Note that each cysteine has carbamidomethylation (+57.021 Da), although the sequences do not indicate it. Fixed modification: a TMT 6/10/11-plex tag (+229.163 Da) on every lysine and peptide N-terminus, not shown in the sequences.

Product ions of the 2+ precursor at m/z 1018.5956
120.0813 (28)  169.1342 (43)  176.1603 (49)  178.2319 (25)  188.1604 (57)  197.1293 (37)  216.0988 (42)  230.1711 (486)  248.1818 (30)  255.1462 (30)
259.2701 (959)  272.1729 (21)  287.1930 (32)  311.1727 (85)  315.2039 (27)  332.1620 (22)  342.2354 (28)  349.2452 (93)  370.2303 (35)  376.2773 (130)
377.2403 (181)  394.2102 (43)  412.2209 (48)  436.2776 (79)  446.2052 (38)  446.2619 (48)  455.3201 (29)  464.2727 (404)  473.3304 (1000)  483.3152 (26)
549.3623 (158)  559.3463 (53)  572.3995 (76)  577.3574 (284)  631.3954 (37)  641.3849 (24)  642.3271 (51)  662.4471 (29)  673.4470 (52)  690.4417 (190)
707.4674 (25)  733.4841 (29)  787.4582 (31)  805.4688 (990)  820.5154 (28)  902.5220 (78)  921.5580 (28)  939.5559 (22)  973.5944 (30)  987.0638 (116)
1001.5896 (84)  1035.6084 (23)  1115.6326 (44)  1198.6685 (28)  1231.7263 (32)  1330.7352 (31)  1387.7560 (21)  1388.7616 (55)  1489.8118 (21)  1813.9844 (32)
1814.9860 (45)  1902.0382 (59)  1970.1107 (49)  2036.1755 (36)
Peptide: FSILDPVNTFTVPK
Match probability: 99%
Modifications: only the fixed ones; Formula: C91[13C]8H156N18[15N]2O25; Precursor error: +0.3 ppm; Backbone bonds with an ion: 13 of 13; Source protein: Probable NADH-dependent butanol dehydrogenase 1 (yugJ, O05239); Organism: Bacillus subtilis; Observed mass: 2035.177 Da; Residues the ladder does not order: none
Fragment matches:
120.0813 (28)(F immonium)  169.1342 (43)(internal-PV-CO)  176.1603 (49)(unknown)  178.2319 (25)(unknown)  188.1604 (57)(unknown)  197.1293 (37)(internal-PV)  216.0988 (42)(internal-NT)  230.1711 (486)(tag ion)  248.1818 (30)(unknown)  255.1462 (30)(unknown)
259.2701 (959)(unknown)  272.1729 (21)(unknown)  287.1930 (32)(unknown)  311.1727 (85)(internal-PVN)  315.2039 (27)(unknown)  332.1620 (22)(unknown)  342.2354 (28)(unknown)  349.2452 (93)(a1)  370.2303 (35)(unknown)  376.2773 (130)(y1)
377.2403 (181)(b1)  394.2102 (43)(unknown)  412.2209 (48)(internal-PVNT)  436.2776 (79)(a2)  446.2052 (38)(unknown)  446.2619 (48)(b2-H2O)  455.3201 (29)(y2-H2O)  464.2727 (404)(b2)  473.3304 (1000)(y2)  483.3152 (26)(unknown)
549.3623 (158)(a3)  559.3463 (53)(b3-H2O)  572.3995 (76)(y3)  577.3574 (284)(b3)  631.3954 (37)(unknown)  641.3849 (24)(unknown)  642.3271 (51)(unknown)  662.4471 (29)(a4)  673.4470 (52)(y4)  690.4417 (190)(b4)
707.4674 (25)(unknown)  733.4841 (29)(unknown)  787.4582 (31)(b5-H2O)  805.4688 (990)(b5)  820.5154 (28)(y5)  902.5220 (78)(b6)  921.5580 (28)(y6)  939.5559 (22)(unknown)  973.5944 (30)(a7)  987.0638 (116)(unknown)
1001.5896 (84)(b7)  1035.6084 (23)(y7)  1115.6326 (44)(b8)  1198.6685 (28)(b9-H2O)  1231.7263 (32)(y9)  1330.7352 (31)(unknown)  1387.7560 (21)(unknown)  1388.7616 (55)(unknown)  1489.8118 (21)(unknown)  1813.9844 (32)(unknown)
1814.9860 (45)(unknown)  1902.0382 (59)(unknown)  1970.1107 (49)(unknown)  2036.1755 (36)(unknown)

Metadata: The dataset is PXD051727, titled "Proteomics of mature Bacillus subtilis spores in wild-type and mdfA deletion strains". Organism: Bacillus subtilis PY79. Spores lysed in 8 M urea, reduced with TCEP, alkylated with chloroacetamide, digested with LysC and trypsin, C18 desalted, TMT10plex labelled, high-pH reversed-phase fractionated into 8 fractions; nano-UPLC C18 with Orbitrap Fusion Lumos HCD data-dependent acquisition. Recorded for this sample: strain: PY79; material: mature spores; extract: high pH reversed-phase peptide fraction; fraction: 8. The digest was prepared with trypsin.